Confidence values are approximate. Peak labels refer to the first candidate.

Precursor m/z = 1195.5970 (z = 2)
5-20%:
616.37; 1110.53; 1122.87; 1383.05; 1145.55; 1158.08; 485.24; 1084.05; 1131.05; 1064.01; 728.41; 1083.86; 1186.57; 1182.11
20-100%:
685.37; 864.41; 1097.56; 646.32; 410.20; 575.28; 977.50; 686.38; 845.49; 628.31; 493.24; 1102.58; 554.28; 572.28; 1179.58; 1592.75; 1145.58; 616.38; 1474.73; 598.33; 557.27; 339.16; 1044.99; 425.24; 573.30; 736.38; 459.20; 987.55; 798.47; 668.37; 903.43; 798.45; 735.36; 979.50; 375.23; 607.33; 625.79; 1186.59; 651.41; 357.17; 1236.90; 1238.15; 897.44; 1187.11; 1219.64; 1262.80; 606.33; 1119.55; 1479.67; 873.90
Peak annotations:
493.24 y4+
606.33 y5+
735.36 y6+
864.41 y7+
977.50 y8+
1219.64 y10+
1592.75 y13+
572.28 b5+
685.37 b6+
798.47 b7+
425.24 b4-H2O+
554.28 b5-H2O+
1186.59 parent-H2O++
Assignment: ESILEILDEEELLEELC[Carbamidomethyl]VSK (0.90)
Mods: carbamidomethylation on C17
Chemical formula: C103H172N22O40S
Theoretical neutral mass: 2389.1822 Da
Backbone bonds with an ion: 9 of 19
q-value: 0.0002
Organism: Homo sapiens
Residues whose order the peaks leave open: E1-E5, D8-E10, E11-L12, C17-K20

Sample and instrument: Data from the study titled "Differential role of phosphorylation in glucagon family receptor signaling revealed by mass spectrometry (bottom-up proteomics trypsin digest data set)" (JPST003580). Source organism: Homo sapiens. Sample conditions: strain: FreeStyle 293-F; material: cells; treatment: vehicle (DMSO); time: 10 min. Enzymatic digestion was performed using trypsin.